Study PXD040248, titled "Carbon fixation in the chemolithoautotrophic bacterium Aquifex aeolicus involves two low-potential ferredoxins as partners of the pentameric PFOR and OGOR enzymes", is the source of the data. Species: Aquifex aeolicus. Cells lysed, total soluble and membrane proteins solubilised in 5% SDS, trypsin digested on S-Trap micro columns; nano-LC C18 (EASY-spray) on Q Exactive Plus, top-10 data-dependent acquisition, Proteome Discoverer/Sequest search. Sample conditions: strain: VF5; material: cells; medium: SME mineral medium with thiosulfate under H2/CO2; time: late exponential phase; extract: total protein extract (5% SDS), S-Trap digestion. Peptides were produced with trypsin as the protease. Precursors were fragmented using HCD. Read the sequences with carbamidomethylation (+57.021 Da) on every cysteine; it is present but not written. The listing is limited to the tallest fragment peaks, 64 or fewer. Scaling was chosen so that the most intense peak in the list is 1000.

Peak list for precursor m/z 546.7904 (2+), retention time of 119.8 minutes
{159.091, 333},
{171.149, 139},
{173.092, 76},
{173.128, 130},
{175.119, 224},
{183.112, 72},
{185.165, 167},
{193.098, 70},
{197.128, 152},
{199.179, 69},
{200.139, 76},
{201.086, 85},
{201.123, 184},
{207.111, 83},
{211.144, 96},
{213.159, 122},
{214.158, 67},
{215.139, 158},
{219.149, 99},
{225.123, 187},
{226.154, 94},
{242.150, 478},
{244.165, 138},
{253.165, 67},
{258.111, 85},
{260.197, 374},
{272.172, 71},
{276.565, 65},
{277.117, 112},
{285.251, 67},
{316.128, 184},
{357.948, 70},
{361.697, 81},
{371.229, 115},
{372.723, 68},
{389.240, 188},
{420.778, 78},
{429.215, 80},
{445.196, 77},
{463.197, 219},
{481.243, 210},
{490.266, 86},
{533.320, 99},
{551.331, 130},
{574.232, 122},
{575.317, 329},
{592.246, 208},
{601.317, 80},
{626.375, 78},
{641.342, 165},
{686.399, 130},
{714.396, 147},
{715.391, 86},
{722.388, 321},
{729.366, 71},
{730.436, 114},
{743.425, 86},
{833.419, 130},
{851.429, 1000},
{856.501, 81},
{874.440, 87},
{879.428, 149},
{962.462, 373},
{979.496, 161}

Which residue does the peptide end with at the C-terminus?
K (lysine).

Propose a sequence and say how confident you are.
  LQEFWELK (prob. 0.99)

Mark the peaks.
y_6+ = 851.429 | b_2+ = 242.150 | y_2+ = 260.197 | y_7-NH3+ = 962.462 | immonium W = 159.091 | y_4+ = 575.317 | y_5+ = 722.388 | EFW internal = 463.197 | y_7-H2O++ = 481.243 | y_3+ = 389.240 | b_2-NH3+ = 225.123 | WE internal = 316.128 | y_7+ = 979.496 | y_6-H2O+ = 833.419 | y_3-H2O+ = 371.229 | EF internal = 277.117 | y_5++ = 361.697 | WEL internal = 429.215 | a_2+ = 214.158

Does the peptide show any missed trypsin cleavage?
Missed sites: 0.

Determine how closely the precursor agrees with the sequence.
Compared with the calculated m/z (546.7898), the error amounts to +1.0 ppm.

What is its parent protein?
Adenosylmethionine-8-amino-7-oxononanoate aminotransferase (bioA, O66557), residues 361 to 368.